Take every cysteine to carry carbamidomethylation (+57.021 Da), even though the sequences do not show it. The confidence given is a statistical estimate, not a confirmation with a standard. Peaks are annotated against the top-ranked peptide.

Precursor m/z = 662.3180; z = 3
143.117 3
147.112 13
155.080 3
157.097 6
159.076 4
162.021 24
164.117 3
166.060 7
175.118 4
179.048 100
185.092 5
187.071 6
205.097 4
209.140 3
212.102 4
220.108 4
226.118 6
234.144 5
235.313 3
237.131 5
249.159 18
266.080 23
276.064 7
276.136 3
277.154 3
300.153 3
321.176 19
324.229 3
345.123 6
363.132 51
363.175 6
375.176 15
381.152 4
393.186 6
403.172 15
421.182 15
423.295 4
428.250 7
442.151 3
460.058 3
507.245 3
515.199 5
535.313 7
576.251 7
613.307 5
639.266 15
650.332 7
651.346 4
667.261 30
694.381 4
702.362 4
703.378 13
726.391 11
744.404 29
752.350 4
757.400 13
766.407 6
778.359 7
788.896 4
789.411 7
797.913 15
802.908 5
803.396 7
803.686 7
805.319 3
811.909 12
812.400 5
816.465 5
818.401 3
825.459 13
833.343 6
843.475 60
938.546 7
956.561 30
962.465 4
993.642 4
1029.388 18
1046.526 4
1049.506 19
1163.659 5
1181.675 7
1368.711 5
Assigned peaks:
155.08  int GP
157.10  int PS-CO
159.08  a2
179.05  y1
185.09  int PS
187.07  b2
226.12  int PQ
266.08  y2
324.23  int PLL
345.12  y3-H2O
363.13  y3
363.18  int PQH
393.19  a4
403.17  b4-H2O
421.18  b4
423.30  int PLLV
442.15  int HSGC
515.20  y9^2+
613.31  b6-H2O
651.35  b12-NH3^2+
667.26  int PQHSGC
694.38  b13-H2O^2+
703.38  b13^2+
726.39  b7-H2O
744.40  b7
802.91  b15-H2O^2+
803.40  b15-NH3^2+
811.91  b15^2+
825.46  b8-H2O
843.48  b8
938.55  b9-H2O
956.56  b9
1029.39  y9
1163.66  b11-H2O
1181.68  b11
Candidate: EGPHPLLVLPQHSGCPSC - almost certain
Molecular formula: C85H133N25O26S2
Calculated monoisotopic mass: 1983.9295 Da
Mass error: +1.3 ppm
Measured neutral mass: 1983.932 Da
Residues the ladder does not order: E1-G2, P3-H4, P5-L7, P10-Q11, H12-S13, G14-C15

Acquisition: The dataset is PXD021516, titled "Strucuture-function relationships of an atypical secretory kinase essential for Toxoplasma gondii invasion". The sample derives from Toxoplasma gondii GT1. Peptides were produced with trypsin as the protease. Analysis was carried out on Q Exactive Plus.